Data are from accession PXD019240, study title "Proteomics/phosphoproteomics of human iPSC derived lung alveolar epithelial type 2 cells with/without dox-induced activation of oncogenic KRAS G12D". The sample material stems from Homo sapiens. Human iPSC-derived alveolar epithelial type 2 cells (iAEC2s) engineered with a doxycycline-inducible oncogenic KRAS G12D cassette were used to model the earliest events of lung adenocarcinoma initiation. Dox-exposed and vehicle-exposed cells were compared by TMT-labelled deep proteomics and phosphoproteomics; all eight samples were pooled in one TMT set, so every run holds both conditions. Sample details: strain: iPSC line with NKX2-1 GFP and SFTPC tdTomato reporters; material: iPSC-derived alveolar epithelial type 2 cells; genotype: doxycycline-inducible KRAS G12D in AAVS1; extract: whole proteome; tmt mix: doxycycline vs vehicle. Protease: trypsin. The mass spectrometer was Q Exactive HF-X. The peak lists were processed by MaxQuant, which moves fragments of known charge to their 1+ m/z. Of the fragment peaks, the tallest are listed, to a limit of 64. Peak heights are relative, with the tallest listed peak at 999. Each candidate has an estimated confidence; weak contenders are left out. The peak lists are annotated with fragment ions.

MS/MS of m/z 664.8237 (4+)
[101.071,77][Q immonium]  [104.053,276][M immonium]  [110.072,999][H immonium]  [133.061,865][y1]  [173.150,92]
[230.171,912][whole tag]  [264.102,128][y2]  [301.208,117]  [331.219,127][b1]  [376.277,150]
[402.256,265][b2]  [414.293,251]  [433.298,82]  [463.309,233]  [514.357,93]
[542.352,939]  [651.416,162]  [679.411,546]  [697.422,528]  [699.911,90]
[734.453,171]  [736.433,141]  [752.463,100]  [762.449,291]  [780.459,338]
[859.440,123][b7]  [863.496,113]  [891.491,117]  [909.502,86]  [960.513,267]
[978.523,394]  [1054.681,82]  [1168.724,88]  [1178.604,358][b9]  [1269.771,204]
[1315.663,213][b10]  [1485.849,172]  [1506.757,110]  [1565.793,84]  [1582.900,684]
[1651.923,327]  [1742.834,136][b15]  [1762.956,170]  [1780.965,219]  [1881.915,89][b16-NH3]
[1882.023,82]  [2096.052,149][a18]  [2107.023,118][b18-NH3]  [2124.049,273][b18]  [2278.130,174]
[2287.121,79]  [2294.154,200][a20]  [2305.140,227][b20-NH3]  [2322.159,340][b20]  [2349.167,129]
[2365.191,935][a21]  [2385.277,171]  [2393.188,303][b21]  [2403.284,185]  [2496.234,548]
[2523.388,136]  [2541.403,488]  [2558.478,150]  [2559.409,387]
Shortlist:
* [+229.1629]-TAPSGSEYRHPGASDRPQPTAMN - high, 90%
Molecular formula: C108[13C]4H175N34[15N]O38S
Calculated mass: 2655.2663 Da
Precursor error: -0.2 ppm
From protein: Pleiotropic regulator 1 (PLRG1, O43660)
Protein positions: 141-163
Observed mass: 2655.266 Da
Peptide ends: one end was not made by the enzyme
Stretches of unproven order: P3-E7, Y8-R9, P11-D15, R16-Q18, P19-T20